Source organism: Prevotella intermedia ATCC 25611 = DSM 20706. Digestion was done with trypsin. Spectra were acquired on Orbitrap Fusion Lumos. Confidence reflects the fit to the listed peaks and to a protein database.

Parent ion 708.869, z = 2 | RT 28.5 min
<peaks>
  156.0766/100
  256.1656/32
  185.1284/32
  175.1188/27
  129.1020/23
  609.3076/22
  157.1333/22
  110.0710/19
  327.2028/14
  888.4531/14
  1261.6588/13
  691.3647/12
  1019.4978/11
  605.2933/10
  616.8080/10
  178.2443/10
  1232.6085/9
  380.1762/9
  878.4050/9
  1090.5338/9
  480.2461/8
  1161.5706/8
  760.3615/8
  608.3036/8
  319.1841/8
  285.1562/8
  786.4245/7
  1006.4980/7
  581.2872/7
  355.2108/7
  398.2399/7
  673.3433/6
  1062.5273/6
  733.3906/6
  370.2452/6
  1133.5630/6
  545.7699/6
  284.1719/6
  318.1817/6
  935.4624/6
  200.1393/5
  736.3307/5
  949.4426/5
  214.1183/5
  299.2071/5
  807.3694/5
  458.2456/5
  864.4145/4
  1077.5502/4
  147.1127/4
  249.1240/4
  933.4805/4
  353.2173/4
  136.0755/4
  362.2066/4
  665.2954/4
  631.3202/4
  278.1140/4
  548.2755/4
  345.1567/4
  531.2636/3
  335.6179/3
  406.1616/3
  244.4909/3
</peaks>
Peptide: ALAAAMKEFEAKH [99%]
Modified residues: none
Molecular formula: C63H101N17O18S
Explained intensity: 62%
Protein match: Phosphoserine aminotransferase (serC, A0A0H5B207)
Residues: 344-356
Peaks accounted for:
110.0710	immonium H
156.0766	y1
157.1333	a2
185.1284	b2
200.1393	int(AK)
214.1183	int(AAA)
256.1656	b3
284.1719	y2
299.2071	a4
327.2028	b4
345.1567	int(AAAM)
355.2108	y3
370.2452	a5
398.2399	b5
406.1616	int(EFE)
458.2456	b9-18^2
545.7699	y9^2
581.2872	y10^2
616.8080	y11^2
631.3202	y5
673.3433	y12^2
760.3615	y6
786.4245	b8
888.4531	y7
933.4805	b9
1019.4978	y8
1062.5273	b10
1090.5338	y9
1133.5630	b11
1161.5706	y10
1232.6085	y11
1261.6588	b12